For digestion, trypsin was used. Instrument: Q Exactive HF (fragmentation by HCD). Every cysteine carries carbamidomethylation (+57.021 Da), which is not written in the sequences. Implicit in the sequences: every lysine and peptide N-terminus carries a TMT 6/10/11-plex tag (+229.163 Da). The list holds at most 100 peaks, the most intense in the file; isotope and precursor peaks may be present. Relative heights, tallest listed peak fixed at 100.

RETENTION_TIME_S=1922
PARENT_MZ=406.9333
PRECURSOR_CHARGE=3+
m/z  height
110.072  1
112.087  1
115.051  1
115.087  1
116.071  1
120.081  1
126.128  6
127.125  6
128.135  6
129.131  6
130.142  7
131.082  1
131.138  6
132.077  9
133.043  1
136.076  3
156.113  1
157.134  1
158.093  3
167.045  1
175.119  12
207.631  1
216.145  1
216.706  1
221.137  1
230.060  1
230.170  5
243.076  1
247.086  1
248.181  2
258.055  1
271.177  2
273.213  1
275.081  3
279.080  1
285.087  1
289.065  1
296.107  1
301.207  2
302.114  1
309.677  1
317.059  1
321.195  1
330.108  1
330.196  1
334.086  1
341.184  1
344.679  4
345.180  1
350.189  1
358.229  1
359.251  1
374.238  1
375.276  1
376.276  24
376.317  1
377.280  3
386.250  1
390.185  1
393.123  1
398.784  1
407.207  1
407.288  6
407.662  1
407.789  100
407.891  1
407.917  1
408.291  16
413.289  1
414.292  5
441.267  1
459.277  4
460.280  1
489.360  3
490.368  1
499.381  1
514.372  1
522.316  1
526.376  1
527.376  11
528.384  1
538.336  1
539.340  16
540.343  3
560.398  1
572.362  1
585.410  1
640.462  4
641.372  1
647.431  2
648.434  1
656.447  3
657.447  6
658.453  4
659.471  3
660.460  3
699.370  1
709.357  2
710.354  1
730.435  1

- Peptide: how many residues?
  7 residues in total.

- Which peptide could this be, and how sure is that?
  QTLSALK
Probability correct: 99%

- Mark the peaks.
  376.28 y1, 489.36 y2, 560.40 y3, 647.43 y4, 358.23 b1, 459.28 b2, 572.36 b3, 730.44 b5, 359.25 y1-NH3, 441.27 b2-H2O, 230.17 intact tag, 126.13 reporter ion, 127.13 reporter ion, 128.14 reporter ion, 129.13 reporter ion, 130.14 reporter ion, 131.14 reporter ion, 377.28 y1 M+1, 460.28 b2 M+1, 490.37 y2 M+1, 648.43 y4 M+1

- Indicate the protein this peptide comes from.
  N-acylneuraminate cytidylyltransferase (Cmas, P69060), residues 330 to 336.

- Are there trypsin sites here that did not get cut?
  The peptide contains none.

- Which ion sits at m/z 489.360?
  m/z 489.360 represents y2, namely the last 2 residues (LK), charge 1+.